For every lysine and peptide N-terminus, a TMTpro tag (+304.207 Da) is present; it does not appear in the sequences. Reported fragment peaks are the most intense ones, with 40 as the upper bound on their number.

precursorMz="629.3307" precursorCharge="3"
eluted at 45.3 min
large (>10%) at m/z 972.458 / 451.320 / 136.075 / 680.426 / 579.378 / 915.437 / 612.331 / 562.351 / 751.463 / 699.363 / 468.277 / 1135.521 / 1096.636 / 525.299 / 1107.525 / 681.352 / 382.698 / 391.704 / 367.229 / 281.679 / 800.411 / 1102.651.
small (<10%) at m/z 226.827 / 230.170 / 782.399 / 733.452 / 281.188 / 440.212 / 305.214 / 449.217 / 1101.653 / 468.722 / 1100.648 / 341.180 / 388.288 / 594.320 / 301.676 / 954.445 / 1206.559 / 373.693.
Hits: {"YGSSTDGYATQK": "firm"}
PTMs: only the fixed ones | Calculated mass: 1884.9715 Da | Explained intensity: 82% | Cleavages seen: 11 of 11
Assignments:
136.08 → imm Y
281.68 → y2-NH3²⁺
305.21 → whole tag
367.23 → y4-H2O²⁺
451.32 → y1
468.28 → b1
525.30 → b2
562.35 → y2-NH3
579.38 → y2
594.32 → y8²⁺
612.33 → b3
680.43 → y3
681.35 → y10²⁺
699.36 → b4
733.45 → y4-H2O
751.46 → y4
782.40 → b5-H2O
800.41 → b5
915.44 → b6
954.45 → b7-H2O
972.46 → b7
1107.53 → a8
1135.52 → b8
1206.56 → b9

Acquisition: The proteins underwent trypsin digestion. Instrument: Orbitrap Fusion Lumos.